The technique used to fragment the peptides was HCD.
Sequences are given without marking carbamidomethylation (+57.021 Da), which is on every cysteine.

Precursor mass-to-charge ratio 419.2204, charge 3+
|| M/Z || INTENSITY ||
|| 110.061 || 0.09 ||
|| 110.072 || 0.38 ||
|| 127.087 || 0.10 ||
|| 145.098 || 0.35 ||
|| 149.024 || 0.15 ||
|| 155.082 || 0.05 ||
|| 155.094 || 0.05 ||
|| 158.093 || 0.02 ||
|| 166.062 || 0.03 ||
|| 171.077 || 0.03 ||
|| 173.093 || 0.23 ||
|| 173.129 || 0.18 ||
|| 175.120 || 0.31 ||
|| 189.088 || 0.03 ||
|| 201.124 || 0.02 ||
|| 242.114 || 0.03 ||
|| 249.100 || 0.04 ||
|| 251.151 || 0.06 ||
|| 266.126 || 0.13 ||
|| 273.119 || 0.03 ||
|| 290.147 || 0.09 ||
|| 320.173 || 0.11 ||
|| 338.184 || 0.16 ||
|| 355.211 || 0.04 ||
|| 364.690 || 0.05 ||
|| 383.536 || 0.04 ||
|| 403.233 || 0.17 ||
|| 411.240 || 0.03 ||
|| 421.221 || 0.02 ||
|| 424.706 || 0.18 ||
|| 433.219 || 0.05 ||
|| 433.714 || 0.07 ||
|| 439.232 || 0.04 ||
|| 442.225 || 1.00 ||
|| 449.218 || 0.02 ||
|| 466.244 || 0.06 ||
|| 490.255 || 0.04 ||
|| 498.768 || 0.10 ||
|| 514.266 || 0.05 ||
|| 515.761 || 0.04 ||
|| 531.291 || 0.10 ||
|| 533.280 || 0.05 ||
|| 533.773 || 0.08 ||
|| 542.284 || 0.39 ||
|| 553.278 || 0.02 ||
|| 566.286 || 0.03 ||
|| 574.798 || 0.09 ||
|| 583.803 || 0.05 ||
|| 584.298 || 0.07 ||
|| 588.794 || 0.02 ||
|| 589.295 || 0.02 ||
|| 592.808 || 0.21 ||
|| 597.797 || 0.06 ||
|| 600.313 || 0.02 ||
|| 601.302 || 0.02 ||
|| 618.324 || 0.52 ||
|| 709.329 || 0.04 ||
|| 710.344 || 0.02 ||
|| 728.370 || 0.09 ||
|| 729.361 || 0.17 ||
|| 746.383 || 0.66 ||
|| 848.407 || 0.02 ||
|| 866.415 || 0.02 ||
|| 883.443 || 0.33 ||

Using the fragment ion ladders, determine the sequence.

Taking the precursor at m/z 419.2204 with its charge of 3+, we get a neutral mass of 1254.639 Da.

From a start of water plus a proton (19.018), the y ions read from the C-terminal end:
y1 175.120: +156.102 = R
y2 290.147: +115.027 = D
y3 403.233: +113.086 = L/I
y4 531.291: +128.058 = Q
y5 618.324: +87.033 = S
y6 746.383: +128.059 = Q
y7 883.443: +137.060 = H
Last y ion to MH+: 372.20 = a gap, not read here

Combined: [gap 372.20]HQSQLDR. These steps give only the mass of each gap. Leu and Ile weigh the same, so both are written L.

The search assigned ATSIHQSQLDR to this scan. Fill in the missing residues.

Gap 372.20 -> ATSI (372.201)
Calculated mass 1254.632 Da; observed 1254.639 Da.

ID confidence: secure, 99%
Annotation: {"442.225": "y7^2", "746.383": "y6", "618.324": "y5", "542.284": "y9^2", "110.072": "imm H", "145.098": "a2", "883.443": "y7", "175.120": "y1", "173.093": "b2", "592.808": "y10^2", "173.129": "SI-CO internal", "403.233": "y3", "729.361": "y6-NH3", "338.184": "SIH internal", "266.126": "HQ internal", "320.173": "SIH-H2O internal", "531.291": "y4", "498.768": "y8^2", "290.147": "y2", "728.370": "y6-H2O", "533.773": "y9-NH3^2", "584.298": "y10-NH3^2", "433.714": "y7-NH3^2", "251.151": "IH internal", "466.244": "SIHQ internal", "433.219": "y7-H2O^2", "364.690": "y6-H2O^2", "155.082": "b2-H2O", "514.266": "y4-NH3", "583.803": "y10-H2O^2", "533.280": "y9-H2O^2", "439.232": "TSIH internal", "490.255": "y8-NH3^2", "242.114": "b3-H2O", "273.119": "y2-NH3", "189.088": "TS internal", "171.077": "TS-H2O internal", "158.093": "y1-NH3", "600.313": "y5-H2O", "601.302": "y5-NH3", "866.415": "y7-NH3", "201.124": "SI internal"}